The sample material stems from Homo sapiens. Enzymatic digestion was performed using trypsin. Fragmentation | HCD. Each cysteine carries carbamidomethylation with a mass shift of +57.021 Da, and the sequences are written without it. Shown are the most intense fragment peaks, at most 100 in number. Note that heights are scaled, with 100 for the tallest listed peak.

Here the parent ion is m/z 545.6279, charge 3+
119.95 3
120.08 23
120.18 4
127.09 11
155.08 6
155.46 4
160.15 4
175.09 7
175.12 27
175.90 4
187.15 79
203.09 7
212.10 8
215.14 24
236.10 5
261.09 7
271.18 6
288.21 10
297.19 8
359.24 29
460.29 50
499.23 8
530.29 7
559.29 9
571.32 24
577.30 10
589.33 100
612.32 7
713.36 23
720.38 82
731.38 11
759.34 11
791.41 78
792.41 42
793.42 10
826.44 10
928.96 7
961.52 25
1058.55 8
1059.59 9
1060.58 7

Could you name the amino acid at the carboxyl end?
Arginine, symbol R.

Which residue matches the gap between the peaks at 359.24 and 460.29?
The match is threonine (T): gap 101.05, residue mass 101.05.

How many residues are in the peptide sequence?
Length: 16 residues.

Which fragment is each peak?
mz,ion
175.12,y1 +R
288.21,y2 +L
359.24,y3 +A
460.29,y4 +T
589.33,y5 +E
720.38,y6 +M
791.41,y7 +A
961.52,y9 +GL
215.14,b2 +TL
577.30,b6
731.38,b8 +PG
271.18,y2-NH3
571.32,y5-H2O
559.29,b6-H2O
713.36,b8-H2O
826.44,b9-H2O
187.15,a2
127.09,internal GP-CO
155.08,internal GP
175.09,internal AM-CO
203.09,internal AM
212.10,internal GPG
261.09,internal ME
120.08,immonium F

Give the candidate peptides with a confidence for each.
  TLTGFGPGLAMETALR (confidence 99%)

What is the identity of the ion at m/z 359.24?
That peak, m/z 359.24, is y3: the last 3 residues (ALR), charge 1+.

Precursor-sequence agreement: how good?
By calculation the m/z is 545.6239, which means an error of +7.4 ppm.

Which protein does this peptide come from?
Mediator of RNA polymerase II transcription subunit 13 (MED13, Q9UHV7), residues 1734 to 1749.